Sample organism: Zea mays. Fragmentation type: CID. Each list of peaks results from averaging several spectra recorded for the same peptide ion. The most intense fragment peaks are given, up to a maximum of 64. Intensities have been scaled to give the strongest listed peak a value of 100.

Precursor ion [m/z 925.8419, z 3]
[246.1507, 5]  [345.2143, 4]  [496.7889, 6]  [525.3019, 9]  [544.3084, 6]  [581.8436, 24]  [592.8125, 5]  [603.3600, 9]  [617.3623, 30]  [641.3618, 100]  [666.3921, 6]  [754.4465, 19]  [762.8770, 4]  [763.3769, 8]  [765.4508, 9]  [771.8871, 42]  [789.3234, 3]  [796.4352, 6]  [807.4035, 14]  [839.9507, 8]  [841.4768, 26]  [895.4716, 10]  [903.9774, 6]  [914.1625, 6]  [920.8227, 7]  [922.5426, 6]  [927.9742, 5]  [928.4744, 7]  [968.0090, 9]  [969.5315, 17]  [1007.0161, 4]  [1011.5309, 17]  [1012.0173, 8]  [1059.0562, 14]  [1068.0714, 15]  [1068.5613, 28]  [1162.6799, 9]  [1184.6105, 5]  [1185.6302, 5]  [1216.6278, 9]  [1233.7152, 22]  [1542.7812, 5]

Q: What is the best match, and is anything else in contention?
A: {"KLPAGAGAVGVAGLAPSSSSQQSLPAQVAR": "very high"}

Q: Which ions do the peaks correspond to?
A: 641.3618 [y6], 771.8871 [y15^2+], 617.3623 [b15^2+], 1068.5613 [b24^2+ 13C], 841.4768 [y8], 581.8436 [b14^2+], 1233.7152 [b15], 754.4465 [y7], 969.5315 [y9], 1011.5309 [b23^2+], 1068.0714 [b24^2+], 807.4035 [y16^2+], 1059.0562 [b24-H2O^2+], 895.4716 [b21-NH3^2+], 765.4508 [b9], 525.3019 [b13^2+], 968.0090 [b22^2+], 1162.6799 [b14], 1012.0173 [b23^2+ 13C], 763.3769 [y15-NH3^2+], 839.9507 [b20^2+], 928.4744 [y19^2+ 13C], 496.7889 [b12^2+], 544.3084 [y5], 903.9774 [b21^2+], 796.4352 [b19^2+], 666.3921 [b8], 927.9742 [y19^2+], 1184.6105 [y11], 592.8125 [y11^2+], 246.1507 [y2], 1185.6302 [y11 13C], 1542.7812 [y15], 345.2143 [y3], 762.8770 [y15-H2O^2+]

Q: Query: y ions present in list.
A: y2, y3, y5, y6, y7, y8, y9, y11, y15, y16 and y19.